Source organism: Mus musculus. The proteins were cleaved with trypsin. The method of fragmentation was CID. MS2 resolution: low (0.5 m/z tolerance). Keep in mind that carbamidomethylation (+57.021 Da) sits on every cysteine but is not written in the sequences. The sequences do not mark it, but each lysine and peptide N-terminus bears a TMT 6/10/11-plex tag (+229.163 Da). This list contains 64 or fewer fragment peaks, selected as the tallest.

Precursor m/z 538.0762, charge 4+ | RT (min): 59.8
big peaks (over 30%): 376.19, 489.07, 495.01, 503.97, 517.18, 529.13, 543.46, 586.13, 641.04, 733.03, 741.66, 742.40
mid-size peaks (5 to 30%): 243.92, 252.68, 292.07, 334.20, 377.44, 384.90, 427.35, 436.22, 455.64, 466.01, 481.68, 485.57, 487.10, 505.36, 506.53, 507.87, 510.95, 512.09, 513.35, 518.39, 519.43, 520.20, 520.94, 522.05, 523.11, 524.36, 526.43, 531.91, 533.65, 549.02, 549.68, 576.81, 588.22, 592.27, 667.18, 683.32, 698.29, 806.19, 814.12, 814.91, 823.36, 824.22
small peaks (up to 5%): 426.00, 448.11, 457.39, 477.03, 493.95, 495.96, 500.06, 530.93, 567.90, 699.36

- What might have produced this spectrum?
  KLPIELQDSYQK
Probability: 0.99

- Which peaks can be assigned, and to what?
  m/z 733.03: b9-H2O^2
m/z 376.19: y1
m/z 742.40: b9^2
m/z 641.04: b7^2
m/z 576.81: b6^2
m/z 823.36: b10^2
m/z 334.20: y3^2
m/z 698.29: b8^2
m/z 252.68: y2^2
m/z 533.65: precursor-H2O^4

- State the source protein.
  Pyridoxal phosphate phosphatase PHOSPHO2 (Phospho2, Q9D9M5), residues 30 to 41.

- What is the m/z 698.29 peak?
  m/z 698.29 is identified as b8^2, representing the first 8 residues (KLPIELQD), charge 2+.

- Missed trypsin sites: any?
  1 left uncut: after K1.

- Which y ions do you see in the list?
  y1, y2 and y3.